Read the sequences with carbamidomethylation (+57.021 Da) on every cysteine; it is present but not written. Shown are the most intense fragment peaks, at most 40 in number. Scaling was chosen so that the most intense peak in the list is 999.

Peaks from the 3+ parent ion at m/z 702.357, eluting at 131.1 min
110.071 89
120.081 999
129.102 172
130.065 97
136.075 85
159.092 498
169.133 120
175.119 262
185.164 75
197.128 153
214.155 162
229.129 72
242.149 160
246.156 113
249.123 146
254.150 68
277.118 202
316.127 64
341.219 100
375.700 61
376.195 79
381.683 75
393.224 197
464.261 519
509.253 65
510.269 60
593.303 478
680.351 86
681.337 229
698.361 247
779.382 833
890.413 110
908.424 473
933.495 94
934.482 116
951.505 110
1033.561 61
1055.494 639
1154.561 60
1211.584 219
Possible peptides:
#1 QIVWNGPVGVFEWEAFAR, probability 99%
Mods: none | Formula: C101H141N25O25 | Intensity explained: 92% | Bonds covered: 13 of 17 | Observed mass: 2104.049 Da | Order not shown by the fragments: Q1-I2, W4-G6, P7-V8
Matched peaks: {"immonium F": 120.08, "immonium W": 159.09, "internal-PV-CO": 169.13, "y1": 175.12, "internal-PV": 197.13, "a2": 214.16, "y2-NH3": 229.13, "b2": 242.15, "y2": 246.16, "internal-FE-CO": 249.12, "internal-GPV": 254.15, "internal-FE": 277.12, "internal-EW": 316.13, "b3": 341.22, "y3-NH3": 376.20, "y6-NH3^2+": 381.68, "y3": 393.22, "y4": 464.26, "b4-NH3": 510.27, "y5": 593.30, "b6-H2O": 680.35, "b6-NH3": 681.34, "b6": 698.36, "y6": 779.38, "y7-H2O": 890.41, "y7": 908.42, "b9-H2O": 933.50, "b9-NH3": 934.48, "b9": 951.51, "y8": 1055.49, "y9": 1154.56, "y10": 1211.58}

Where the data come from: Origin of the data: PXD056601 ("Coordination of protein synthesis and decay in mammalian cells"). The biological source of the sample is Mus musculus. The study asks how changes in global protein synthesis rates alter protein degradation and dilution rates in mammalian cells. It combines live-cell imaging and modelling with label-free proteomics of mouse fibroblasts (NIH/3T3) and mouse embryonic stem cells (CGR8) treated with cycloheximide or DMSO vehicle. Proteolytic enzyme: trypsin. Mass spectrometer Orbitrap Exploris 480, fragmentation HCD.